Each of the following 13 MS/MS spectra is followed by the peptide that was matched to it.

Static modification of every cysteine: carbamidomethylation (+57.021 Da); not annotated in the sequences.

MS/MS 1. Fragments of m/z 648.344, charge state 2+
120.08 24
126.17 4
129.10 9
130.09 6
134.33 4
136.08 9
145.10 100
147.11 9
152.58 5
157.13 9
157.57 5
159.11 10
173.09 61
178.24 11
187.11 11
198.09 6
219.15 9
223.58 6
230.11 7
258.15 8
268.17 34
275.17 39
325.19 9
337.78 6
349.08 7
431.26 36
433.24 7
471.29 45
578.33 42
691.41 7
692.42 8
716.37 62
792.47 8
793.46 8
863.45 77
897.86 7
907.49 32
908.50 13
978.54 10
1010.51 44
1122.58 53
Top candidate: VSVFFGGMPVQK
Reliability: 99%
Alternative assignments: none close
Formula: C61H94N14O15S | Calculated monoisotopic mass: 1294.6744 Da | Species: Spodoptera frugiperda
Matched peaks: y7 at 716.37, y4 at 471.29, y9 at 1010.51, y2 at 275.17, b3-H2O at 268.17, Imm-F at 120.08, b2 at 187.11, a2 at 159.11, y1 at 147.11, y1-H2O at 129.10, y2-NH3 at 258.15, b4 at 433.24, y1-NH3 at 130.09

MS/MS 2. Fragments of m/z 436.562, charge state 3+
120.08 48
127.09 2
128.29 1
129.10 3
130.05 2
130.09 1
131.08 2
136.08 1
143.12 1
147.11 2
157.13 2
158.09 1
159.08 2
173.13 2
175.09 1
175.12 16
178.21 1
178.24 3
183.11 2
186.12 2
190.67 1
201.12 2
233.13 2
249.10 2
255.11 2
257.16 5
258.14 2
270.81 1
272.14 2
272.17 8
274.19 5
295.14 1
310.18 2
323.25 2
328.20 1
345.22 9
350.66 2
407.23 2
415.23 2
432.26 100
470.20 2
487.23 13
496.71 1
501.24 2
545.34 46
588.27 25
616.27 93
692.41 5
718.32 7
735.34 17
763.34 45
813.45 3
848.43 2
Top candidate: DRTNEFISAVR
Reliability: 99%
Alternative assignments: none close
Formula: C55H90N18O19 | Calculated monoisotopic mass: 1306.6630 Da
Matched peaks: y4 at 432.26, b5 at 616.27, Imm-F at 120.08, y5 at 545.34, b6 at 763.34, a5 at 588.27, a6 at 735.34, y1 at 175.12, b4 at 487.23, y3 at 345.22, y6 at 692.41, y2 at 274.19, y2-NH3 at 257.16, b2 at 272.14, int. IS at 201.12, y4-NH3 at 415.23, int. SA-CO at 131.08, int. RTNE at 501.24, int. IS-CO at 173.13, int. IS-H2O at 183.11, int. SA at 159.08, int. SAV at 258.14, b4-NH3 at 470.20, b2-NH3 at 255.11, y3-NH3 at 328.20, y1-NH3 at 158.09

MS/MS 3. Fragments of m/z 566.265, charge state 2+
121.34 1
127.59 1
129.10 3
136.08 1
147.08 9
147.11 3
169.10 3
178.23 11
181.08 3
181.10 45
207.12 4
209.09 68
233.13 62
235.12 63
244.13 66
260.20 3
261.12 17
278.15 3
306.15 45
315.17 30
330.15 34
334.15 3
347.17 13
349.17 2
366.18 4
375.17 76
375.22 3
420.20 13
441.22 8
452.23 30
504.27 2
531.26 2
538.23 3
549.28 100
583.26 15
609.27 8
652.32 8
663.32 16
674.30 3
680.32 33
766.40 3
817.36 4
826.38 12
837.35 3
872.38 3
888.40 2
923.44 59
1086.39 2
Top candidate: [-17.0265]-QPPYNPHAPQ
Reliability: 99%
Alternative assignments: none close
Formula: C52H70N14O15 | Calculated monoisotopic mass: 1130.5145 Da | Species: Trichoplusia ni
Matched peaks: y5 at 549.28, int. PYN at 375.17, b2 at 209.09, y2 at 244.13, int. PH at 235.12, int. PY-CO at 233.13, y8 at 923.44, a2 at 181.10, int. PHA at 306.15, b6 at 680.32, y3 at 315.17, y4 at 452.23, int. PY at 261.12, y6 at 663.32, b5 at 583.26, int. NPHA at 420.20, y7 at 826.38, y1 at 147.08, int. PYNPH at 609.27, int. PH-CO at 207.12, b7 at 817.36, a3 at 278.15, int. AP at 169.10, b8 at 888.40, Imm-Y at 136.08

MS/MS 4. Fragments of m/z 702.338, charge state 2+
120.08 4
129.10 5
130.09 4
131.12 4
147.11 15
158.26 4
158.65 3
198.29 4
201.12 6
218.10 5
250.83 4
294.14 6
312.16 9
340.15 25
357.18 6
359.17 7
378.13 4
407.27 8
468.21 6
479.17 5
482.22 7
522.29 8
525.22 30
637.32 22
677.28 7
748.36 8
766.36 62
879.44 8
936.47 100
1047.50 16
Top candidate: [-17.0265]-QDLQGLEDDFIK
Reliability: 99%
Alternative assignments: none close
Formula: C62H94N14O23 | Calculated monoisotopic mass: 1402.6616 Da | Species: Trichoplusia ni
Matched peaks: y8 at 936.47, y6 at 766.36, b5 at 525.22, b3 at 340.15, y5 at 637.32, y9-NH3 at 1047.50, y1 at 147.11, a3 at 312.16, y6-H2O at 748.36, y4 at 522.29, y3 at 407.27, y7 at 879.44, b4 at 468.21, int. DLQ at 357.18, y1-H2O at 129.10, int. DDF at 378.13, y1-NH3 at 130.09, Imm-F at 120.08

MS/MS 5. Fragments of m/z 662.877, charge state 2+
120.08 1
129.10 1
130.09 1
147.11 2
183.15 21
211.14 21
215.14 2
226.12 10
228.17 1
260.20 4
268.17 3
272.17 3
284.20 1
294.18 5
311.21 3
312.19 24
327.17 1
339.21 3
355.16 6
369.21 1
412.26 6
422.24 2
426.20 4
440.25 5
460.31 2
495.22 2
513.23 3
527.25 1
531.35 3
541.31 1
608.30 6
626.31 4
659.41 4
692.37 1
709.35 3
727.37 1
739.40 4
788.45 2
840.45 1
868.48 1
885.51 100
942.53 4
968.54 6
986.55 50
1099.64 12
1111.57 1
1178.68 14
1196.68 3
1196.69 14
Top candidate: GAPLTPEQASILK
Reliability: 99%
Alternative assignments: none close
Formula: C59H101N15O19 | Calculated monoisotopic mass: 1323.7398 Da | Species: Trichoplusia ni
Matched peaks: y8 at 885.51, y9 at 986.55, int. PLT at 312.19, int. PL-CO at 183.15, int. PL at 211.14, y11-H2O at 1178.68, y11 at 1196.69, y10 at 1099.64, b3 at 226.12, y9-H2O at 968.54, int. PEQ at 355.16, a5 at 412.26, int. PLT-H2O at 294.18, b5 at 440.25, int. PEQA at 426.20, int. PEQASI at 626.31, y2 at 260.20, y6 at 659.41, y5 at 531.35, int. PEQAS at 513.23, a4 at 311.21, b4 at 339.21, y1 at 147.11, int. LT at 215.14, y4 at 460.31, b5-H2O at 422.24, y7 at 788.45, y1-H2O at 129.10, y1-NH3 at 130.09, y10-H2O++ at 541.31, y8-NH3 at 868.48

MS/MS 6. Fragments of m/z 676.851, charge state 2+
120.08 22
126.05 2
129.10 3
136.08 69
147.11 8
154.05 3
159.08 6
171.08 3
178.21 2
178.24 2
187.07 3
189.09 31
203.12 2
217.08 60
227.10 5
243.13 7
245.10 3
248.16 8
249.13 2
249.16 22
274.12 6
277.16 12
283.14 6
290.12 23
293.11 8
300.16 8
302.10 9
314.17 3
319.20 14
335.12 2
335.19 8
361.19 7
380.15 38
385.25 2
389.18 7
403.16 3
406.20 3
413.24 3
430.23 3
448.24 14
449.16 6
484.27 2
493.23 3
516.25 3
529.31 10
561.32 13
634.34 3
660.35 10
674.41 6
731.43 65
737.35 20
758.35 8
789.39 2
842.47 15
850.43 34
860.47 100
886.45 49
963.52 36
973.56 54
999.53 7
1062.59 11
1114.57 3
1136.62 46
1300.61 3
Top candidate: SEYLEGLLEATK
Reliability: 99%
Alternative assignments: none close
Formula: C60H97N13O22 | Calculated monoisotopic mass: 1351.6871 Da
Matched peaks: y8 at 860.47, Imm-Y at 136.08, y7 at 731.43, b2 at 217.08, y9 at 973.56, y10 at 1136.62, b3 at 380.15, a2 at 189.09, int. YL-CO at 249.16, y8-H2O at 842.47, y4 at 448.24, y3 at 319.20, y5 at 561.32, int. YL at 277.16, y1 at 147.11, y2 at 248.16, int. EY at 293.11, int. LEG at 300.16, int. LE at 243.13, y6 at 674.41, int. EG-CO at 159.08, int. EYL at 406.20, int. EG at 187.07, y1-H2O at 129.10, int. LEGL at 413.24, y4-H2O at 430.23, b4 at 493.23, int. LEA at 314.17

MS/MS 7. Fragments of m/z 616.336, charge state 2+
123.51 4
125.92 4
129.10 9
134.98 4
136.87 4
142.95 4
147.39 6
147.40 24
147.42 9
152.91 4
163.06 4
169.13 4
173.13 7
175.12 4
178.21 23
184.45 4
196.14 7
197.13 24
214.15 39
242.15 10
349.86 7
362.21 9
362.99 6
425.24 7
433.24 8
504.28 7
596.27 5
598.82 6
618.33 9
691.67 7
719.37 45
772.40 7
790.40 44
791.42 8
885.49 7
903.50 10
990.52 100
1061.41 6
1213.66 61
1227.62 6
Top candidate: QLSLATNAANTK
Reliability: 99%
Alternative assignments: none close
Formula: C51H90N16O19 | Calculated monoisotopic mass: 1230.6568 Da
Matched peaks: y10 at 990.52, y7 at 719.37, y8 at 790.40, a2 at 214.15, b2 at 242.15, y9 at 903.50, y3 at 362.21, y1-H2O at 129.10, y6 at 618.33, y4 at 433.24, y5 at 504.28, y8-H2O at 772.40, y9-H2O at 885.49, b4-NH3 at 425.24

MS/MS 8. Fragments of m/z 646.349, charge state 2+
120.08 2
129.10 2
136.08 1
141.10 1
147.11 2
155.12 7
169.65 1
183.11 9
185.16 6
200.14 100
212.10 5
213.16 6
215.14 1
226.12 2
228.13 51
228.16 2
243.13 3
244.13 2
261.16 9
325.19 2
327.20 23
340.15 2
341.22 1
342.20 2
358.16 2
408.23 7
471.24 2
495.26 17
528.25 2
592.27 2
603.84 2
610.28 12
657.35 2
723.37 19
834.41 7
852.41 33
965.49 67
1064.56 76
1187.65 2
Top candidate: NIVIELDSFNK
Reliability: 99%
Alternative assignments: none close
Formula: C58H94N14O19 | Calculated monoisotopic mass: 1290.6820 Da | Species: Trichoplusia ni
Matched peaks: a2 at 200.14, y9 at 1064.56, y8 at 965.49, b2 at 228.13, y7 at 852.41, b3 at 327.20, y6 at 723.37, y4 at 495.26, y5 at 610.28, y2 at 261.16, y3 at 408.23, y7-H2O at 834.41, int. IV-CO at 185.16, int. IV at 213.16, int. IE at 243.13, y1 at 147.11, y2-NH3 at 244.13, y1-H2O at 129.10, int. VIE at 342.20, int. ELD at 358.16, int. IELD at 471.24, Imm-F at 120.08, y5-H2O at 592.27, int. IE-CO at 215.14

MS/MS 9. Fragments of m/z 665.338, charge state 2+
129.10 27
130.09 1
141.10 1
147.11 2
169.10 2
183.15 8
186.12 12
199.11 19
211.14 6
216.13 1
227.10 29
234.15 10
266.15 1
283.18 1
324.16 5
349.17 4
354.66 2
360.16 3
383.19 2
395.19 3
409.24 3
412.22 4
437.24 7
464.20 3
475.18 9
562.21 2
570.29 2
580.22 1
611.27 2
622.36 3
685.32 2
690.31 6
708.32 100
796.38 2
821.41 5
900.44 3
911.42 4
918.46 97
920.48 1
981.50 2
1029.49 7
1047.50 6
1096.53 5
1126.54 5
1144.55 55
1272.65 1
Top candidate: GKPEPIPFDDSK
Reliability: 99%
Alternative assignments: none close
Formula: C60H92N14O20 | Calculated monoisotopic mass: 1328.6612 Da | Species: Trichoplusia ni
Matched peaks: y6 at 708.32, y8 at 918.46, y10 at 1144.55, int. PE at 227.10, y1-H2O at 129.10, int. PE-CO at 199.11, b2 at 186.12, y2 at 234.15, int. PFDD at 475.18, int. PI-CO at 183.15, int. PEPI at 437.24, y9-H2O at 1029.49, y6-H2O at 690.31, y9 at 1047.50, int. PI at 211.14, b10 at 1096.53, y10-H2O at 1126.54, int. PEP at 324.16, y7 at 821.41, y3 at 349.17, b4 at 412.22, b4-NH3 at 395.19, y4 at 464.20, int. PFD at 360.16, y8-H2O at 900.44, b6 at 622.36, int. PIPFDD at 685.32, b2-NH3 at 169.10, y6++ at 354.66, y1 at 147.11, y5 at 611.27, int. PFDDS at 562.21, b9 at 981.50, int. PIPFD at 570.29, b3-NH3 at 266.15, b3 at 283.18, y2-H2O at 216.13, y11 at 1272.65, y1-NH3 at 130.09

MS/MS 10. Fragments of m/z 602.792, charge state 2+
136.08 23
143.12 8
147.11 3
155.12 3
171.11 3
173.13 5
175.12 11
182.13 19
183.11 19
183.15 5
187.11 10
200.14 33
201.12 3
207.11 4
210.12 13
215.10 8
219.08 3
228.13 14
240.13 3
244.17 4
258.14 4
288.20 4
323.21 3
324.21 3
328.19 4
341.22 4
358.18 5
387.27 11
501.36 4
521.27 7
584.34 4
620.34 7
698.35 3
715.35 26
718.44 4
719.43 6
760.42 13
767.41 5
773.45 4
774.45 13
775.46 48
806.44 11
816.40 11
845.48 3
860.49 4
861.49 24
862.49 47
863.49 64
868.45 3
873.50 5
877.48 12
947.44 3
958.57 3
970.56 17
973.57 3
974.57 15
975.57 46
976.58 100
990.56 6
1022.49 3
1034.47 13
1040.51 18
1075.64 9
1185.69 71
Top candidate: GISMTPEQWR
Reliability: 90%
Alternative assignments: none close
Formula: C52H81N15O16S | Calculated monoisotopic mass: 1203.5706 Da | Species: Trichoplusia ni
Matched peaks: y5 at 715.35, y8 at 1034.47, y1 at 175.12, y6 at 816.40, a2 at 143.12, y5++ at 358.18, b3 at 258.14, b3-H2O at 240.13, b2 at 171.11, y7 at 947.44

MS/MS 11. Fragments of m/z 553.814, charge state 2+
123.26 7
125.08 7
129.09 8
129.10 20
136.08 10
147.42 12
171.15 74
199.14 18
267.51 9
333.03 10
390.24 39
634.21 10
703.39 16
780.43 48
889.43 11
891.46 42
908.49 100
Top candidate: VVQNYLTAAK
Reliability: 90%
Alternative assignments: none close
Formula: C50H83N13O15 | Calculated monoisotopic mass: 1105.6132 Da | Species: Trichoplusia ni
Matched peaks: y8 at 908.49, a2 at 171.15, y7 at 780.43, y8-NH3 at 891.46, y4 at 390.24, y1-H2O at 129.10, b2 at 199.14, Imm-Y at 136.08

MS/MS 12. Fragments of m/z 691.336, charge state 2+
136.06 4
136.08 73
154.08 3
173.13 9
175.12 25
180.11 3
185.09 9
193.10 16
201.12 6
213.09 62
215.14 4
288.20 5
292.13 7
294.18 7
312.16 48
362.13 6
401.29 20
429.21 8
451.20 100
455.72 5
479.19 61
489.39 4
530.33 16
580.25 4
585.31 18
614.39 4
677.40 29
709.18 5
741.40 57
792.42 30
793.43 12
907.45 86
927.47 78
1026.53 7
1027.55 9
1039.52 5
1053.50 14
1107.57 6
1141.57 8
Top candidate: [-17.0265]-QYSLDDFELIR
Reliability: 99%
Alternative assignments: none close
Formula: C63H92N14O21 | Calculated monoisotopic mass: 1380.6561 Da
Matched peaks: y7 at 907.45, Imm-Y at 136.08, y6 at 792.42, y5 at 677.40, y1 at 175.12, y3 at 401.29, y4 at 530.33, b3 at 362.13, y9 at 1107.57, y2 at 288.20

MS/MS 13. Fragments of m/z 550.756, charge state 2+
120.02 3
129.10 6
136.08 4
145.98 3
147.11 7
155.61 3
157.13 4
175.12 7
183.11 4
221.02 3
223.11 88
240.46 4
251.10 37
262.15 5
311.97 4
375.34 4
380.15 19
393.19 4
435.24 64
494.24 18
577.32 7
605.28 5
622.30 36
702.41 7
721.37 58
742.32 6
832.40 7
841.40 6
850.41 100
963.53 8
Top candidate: SYEVQTMSR
Reliability: 99%
Alternative assignments: none close
Formula: C45H73N13O17S | Calculated monoisotopic mass: 1099.4968 Da | Species: Trichoplusia ni
Matched peaks: y7 at 850.41, a2 at 223.11, y6 at 721.37, b2 at 251.10, y5 at 622.30, b3 at 380.15, y4 at 494.24, y7-H2O at 832.40, y1 at 175.12, y2 at 262.15, y5-NH3 at 605.28, Imm-Y at 136.08, y3 at 393.19

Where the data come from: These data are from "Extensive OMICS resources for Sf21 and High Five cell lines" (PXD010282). Organisms in this study: Spodoptera frugiperda and Trichoplusia ni. Proteins were digested with trypsin. Multiply charged fragments may be listed at their singly charged m/z, since the data were charge-deconvoluted.